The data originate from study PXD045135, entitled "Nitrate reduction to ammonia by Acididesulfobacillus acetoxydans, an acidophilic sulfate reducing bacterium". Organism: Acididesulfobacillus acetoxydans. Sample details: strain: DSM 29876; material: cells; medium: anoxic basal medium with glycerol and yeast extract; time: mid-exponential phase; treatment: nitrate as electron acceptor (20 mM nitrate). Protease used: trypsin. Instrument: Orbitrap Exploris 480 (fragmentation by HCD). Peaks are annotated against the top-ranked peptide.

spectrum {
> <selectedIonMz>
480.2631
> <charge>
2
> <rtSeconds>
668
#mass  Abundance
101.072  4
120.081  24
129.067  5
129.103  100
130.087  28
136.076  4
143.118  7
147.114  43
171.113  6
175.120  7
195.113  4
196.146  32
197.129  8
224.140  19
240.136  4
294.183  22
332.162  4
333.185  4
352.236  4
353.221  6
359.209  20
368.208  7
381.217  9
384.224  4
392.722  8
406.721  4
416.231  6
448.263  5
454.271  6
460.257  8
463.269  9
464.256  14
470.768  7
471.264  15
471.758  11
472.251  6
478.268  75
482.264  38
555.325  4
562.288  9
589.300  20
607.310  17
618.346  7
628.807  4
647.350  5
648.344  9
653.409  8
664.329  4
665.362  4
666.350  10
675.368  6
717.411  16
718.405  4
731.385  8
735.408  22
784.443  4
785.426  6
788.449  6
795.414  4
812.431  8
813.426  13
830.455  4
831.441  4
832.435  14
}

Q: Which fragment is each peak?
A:
147.11: y1
294.18: y2
381.22: y3
478.27: y4
607.31: y5
735.41: y6
368.21: y6²⁺
353.22: b3
482.26: b4
666.35: b6
813.43: b7
129.10: y1-H2O
130.09: y1-NH3
460.26: y4-H2O
589.30: y5-H2O
464.26: b4-H2O
562.29: b5-NH3
648.34: b6-H2O
795.41: b7-H2O
197.13: a2
454.27: a4
785.43: a7
471.26: precursor-H2O²⁺
332.16: int. PSF
101.07: imm. Q
120.08: imm. F

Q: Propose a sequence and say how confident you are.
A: (pyro)-QLKEPSFK (0.90)